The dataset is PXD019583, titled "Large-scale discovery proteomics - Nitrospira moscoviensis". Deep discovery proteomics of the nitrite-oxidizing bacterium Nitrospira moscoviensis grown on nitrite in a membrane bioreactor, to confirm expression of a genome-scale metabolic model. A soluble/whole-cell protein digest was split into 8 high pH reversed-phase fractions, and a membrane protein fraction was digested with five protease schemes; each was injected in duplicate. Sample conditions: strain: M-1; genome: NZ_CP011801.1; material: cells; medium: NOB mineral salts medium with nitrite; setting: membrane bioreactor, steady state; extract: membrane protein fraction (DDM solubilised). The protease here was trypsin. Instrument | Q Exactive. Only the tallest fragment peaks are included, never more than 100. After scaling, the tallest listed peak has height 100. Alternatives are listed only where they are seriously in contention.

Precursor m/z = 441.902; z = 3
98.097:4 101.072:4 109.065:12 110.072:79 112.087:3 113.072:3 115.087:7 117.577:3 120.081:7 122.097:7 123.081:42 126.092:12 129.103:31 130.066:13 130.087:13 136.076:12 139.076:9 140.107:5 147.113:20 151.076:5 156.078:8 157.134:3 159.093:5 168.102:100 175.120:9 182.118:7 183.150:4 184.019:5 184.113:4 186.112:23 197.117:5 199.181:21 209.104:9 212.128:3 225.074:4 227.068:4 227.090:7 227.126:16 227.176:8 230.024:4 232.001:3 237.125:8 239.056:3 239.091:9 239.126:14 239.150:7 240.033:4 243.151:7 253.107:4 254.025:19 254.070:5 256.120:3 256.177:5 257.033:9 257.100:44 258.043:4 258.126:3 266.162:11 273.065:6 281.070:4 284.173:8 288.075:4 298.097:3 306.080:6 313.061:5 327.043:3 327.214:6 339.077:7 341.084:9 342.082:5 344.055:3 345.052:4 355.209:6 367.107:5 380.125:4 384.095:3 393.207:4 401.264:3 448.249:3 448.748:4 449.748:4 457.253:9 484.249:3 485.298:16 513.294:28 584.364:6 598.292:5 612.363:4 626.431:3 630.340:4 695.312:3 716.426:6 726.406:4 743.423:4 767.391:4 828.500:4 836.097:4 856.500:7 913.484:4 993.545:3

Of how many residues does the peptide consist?
It contains 11 residues.

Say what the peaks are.
imm. H (110.072), imm. R-NH3 (112.087), y1-H2O (129.103), y1-NH3 (130.087), y1 (147.113), imm. W (159.093), b2-NH3 (239.150), b2 (256.177), y2-H2O (266.162), y2 (284.173), b3 (327.214), y3 (355.209), y4 (484.249), a4 (485.298), b4 (513.294), a5 (584.364), y5 (598.292), b5 (612.363), y6-NH3 (695.312), b6 (726.406)

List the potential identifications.
VRAWVNNEAHK (confidence 99%)